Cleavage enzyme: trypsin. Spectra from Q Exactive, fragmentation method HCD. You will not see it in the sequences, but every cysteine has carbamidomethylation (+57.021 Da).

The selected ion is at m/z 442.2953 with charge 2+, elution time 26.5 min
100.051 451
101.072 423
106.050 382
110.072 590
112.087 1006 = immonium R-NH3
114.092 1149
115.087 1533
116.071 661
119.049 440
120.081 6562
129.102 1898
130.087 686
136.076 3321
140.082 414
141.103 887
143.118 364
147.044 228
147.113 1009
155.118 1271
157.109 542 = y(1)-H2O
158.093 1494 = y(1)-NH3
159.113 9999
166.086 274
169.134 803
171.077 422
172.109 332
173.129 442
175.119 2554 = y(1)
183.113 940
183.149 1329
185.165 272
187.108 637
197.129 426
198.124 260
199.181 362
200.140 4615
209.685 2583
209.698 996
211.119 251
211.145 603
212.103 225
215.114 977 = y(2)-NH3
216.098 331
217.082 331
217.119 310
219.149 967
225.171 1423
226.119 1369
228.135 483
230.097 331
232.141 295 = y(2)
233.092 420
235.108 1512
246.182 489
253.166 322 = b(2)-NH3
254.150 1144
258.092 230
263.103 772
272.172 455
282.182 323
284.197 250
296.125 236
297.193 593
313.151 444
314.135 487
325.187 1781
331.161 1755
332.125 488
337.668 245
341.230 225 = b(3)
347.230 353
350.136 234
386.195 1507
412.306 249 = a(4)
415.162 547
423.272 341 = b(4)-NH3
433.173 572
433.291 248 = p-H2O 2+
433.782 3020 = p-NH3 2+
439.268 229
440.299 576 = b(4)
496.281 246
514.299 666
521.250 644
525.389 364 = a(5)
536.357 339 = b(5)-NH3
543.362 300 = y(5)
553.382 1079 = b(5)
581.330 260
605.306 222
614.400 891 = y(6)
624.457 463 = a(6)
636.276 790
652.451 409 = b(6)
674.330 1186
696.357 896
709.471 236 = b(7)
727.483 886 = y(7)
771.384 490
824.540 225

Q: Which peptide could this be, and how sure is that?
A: RLAVLVGR (confidence 99%)

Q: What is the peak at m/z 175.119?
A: Identity of m/z 175.119: y(1) - the last residue (R), charge 1+.

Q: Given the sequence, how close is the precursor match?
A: Expected m/z 442.2954; deviation -0.3 ppm.

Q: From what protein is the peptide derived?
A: Reticulocalbin-3 (BOX15_Mlig024316g1, A0A267GP25), residues 76 to 83.

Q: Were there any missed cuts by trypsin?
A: 1 in total, after R1.